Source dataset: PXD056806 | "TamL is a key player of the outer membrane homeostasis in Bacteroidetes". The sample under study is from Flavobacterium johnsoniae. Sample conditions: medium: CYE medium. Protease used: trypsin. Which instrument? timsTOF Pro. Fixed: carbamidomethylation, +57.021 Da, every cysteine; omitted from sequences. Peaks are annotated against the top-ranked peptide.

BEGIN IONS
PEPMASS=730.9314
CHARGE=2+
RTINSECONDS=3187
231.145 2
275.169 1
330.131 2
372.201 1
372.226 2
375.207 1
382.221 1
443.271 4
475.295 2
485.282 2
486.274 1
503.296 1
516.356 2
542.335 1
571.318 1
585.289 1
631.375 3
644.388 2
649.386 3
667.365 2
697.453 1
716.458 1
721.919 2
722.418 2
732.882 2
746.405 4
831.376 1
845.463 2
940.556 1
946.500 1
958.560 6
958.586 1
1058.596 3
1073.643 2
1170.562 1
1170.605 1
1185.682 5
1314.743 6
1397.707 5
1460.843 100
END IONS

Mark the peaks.
275.169  y2+
330.131  internal VDD
372.201  b3-H2O+
485.282  b4-H2O+
486.274  b4-NH3+
503.296  b4+
516.356  y4+
631.375  y5+
697.453  b6-H2O+
721.919  p-H2O++
722.418  p-NH3++
746.405  y6+
845.463  y7+
940.556  y8-H2O+
958.560  y8+
1058.596  b9+
1185.682  y10+
1314.743  b11+
1460.843  p+

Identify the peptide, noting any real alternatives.
* KFNLLVDDLKQK, very strong

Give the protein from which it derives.
Peptidoglycan hydrolase (SAMN05444388_11381, A0A1M5UBY8), residues 270 to 281.

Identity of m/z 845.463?
m/z 845.463 represents y7+, namely the last 7 residues (VDDLKQK), charge 1+.